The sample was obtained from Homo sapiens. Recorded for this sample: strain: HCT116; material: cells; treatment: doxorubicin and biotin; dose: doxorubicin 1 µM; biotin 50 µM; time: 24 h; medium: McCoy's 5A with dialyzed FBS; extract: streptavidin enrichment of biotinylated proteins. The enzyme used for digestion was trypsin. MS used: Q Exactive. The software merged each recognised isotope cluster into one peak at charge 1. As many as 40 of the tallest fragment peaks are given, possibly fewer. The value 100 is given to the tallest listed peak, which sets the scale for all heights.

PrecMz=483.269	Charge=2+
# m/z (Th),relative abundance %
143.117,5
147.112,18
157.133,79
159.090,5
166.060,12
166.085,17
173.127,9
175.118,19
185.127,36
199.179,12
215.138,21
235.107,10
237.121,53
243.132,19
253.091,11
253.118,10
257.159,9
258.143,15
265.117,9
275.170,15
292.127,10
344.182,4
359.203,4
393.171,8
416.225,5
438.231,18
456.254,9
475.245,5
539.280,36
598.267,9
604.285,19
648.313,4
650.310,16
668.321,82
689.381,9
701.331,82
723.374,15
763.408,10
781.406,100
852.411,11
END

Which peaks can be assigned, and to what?
147.112 y1, 275.170 y2, 438.231 y3, 539.280 y4, 668.321 y5, 781.406 y6, 185.127 b2, 257.159 y2-H2O, 258.143 y2-NH3, 650.310 y5-H2O, 157.133 a2, 215.138 internal IE-CO, 237.121 internal TY-CO, 243.132 internal IE, 265.117 internal TY, 292.127 internal YQ, 344.182 internal IET

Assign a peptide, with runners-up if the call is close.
{"ALIETYQK": 0.99}

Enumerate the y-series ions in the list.
y1, y2, y3, y4, y5 and y6.